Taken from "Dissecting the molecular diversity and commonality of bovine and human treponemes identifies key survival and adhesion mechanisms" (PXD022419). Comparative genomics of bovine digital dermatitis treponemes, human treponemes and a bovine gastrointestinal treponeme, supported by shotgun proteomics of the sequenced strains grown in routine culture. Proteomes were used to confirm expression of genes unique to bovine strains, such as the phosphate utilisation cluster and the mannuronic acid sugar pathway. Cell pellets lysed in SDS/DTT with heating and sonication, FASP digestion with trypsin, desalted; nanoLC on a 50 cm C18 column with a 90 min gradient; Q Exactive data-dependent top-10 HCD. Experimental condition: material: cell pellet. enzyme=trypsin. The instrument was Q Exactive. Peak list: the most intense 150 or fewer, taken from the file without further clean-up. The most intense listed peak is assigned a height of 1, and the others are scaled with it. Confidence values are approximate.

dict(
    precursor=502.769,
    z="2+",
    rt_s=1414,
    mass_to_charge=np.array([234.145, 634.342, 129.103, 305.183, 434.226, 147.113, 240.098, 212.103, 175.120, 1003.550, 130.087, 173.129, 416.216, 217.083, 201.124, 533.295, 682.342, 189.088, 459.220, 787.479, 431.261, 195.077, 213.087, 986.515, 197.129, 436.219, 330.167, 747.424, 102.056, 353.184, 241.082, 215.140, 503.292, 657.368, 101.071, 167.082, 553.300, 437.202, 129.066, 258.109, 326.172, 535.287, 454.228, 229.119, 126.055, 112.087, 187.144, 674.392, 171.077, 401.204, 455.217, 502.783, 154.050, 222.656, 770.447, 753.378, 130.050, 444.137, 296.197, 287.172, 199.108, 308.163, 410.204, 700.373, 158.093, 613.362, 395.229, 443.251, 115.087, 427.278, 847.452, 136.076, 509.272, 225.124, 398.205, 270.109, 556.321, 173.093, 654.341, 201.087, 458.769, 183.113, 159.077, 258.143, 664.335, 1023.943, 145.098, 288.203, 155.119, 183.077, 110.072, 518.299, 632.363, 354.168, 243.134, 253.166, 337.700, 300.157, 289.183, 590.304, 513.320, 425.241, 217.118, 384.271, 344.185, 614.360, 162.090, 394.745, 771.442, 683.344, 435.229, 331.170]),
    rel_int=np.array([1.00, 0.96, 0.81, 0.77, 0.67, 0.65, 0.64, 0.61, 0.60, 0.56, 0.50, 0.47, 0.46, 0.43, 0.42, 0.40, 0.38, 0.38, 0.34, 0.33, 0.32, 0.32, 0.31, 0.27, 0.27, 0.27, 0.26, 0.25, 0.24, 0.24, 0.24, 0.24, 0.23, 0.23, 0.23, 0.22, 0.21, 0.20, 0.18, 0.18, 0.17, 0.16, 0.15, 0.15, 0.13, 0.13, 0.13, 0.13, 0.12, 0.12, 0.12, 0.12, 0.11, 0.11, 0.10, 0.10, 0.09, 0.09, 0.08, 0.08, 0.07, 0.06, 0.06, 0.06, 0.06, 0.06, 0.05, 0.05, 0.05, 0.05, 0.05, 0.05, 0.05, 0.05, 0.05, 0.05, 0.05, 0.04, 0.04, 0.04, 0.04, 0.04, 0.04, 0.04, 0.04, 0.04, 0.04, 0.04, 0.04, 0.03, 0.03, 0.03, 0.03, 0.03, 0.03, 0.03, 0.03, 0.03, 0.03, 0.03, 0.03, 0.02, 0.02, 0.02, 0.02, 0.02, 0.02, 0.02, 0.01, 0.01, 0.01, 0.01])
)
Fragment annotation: 234.145 = y2 | 634.342 = y6 | 129.103 = y1-H2O | 305.183 = y3 | 434.226 = y4 | 147.113 = y1 | 240.098 = b2-H2O | 130.087 = y1-NH3 | 173.129 = int(TV-CO) | 416.216 = y4-H2O | 201.124 = int(TV) | 533.295 = y5 | 682.342 = b6-H2O | 197.129 = int(IT-H2O) | 330.167 = int(TVE) | 747.424 = y7 | 102.056 = imm(E) | 353.184 = b3-H2O | 241.082 = b2-NH3 | 215.140 = int(IT) | 101.071 = a1 | 553.300 = b5-H2O | 258.109 = b2 | 326.172 = int(EIT-H2O) | 454.228 = b4-H2O | 229.119 = int(VE) | 187.144 = int(IT-CO) | 401.204 = int(TVEA) | 455.217 = b4-NH3 | 753.378 = b7-H2O | 287.172 = y3-H2O | 443.251 = int(EITV) | 225.124 = int(EI-H2O) | 173.093 = int(EA-CO) | 201.087 = int(EA) | 183.113 = int(TV-H2O) | 159.077 = int(AS) | 258.143 = y5-H2O²⁺ | 183.077 = int(EA-H2O) | 354.168 = b3-NH3 | 243.134 = int(EI) | 300.157 = int(VEA) | 217.118 = y2-NH3 | 344.185 = int(EIT) | 683.344 = b6-H2O 13C | 435.229 = y4 13C | 331.170 = int(TVE) 13C
Top candidate: QEITVEASK (0.99)
Modified residues: none; Calculated monoisotopic mass: 1003.5186 Da; Explained intensity: 58%; Bonds covered: 7 of 8; From protein: Uncharacterized protein (HMPREF9195_01992, A0AA87NQ03); Protein positions: 128-136; Neutral mass: 1003.523 Da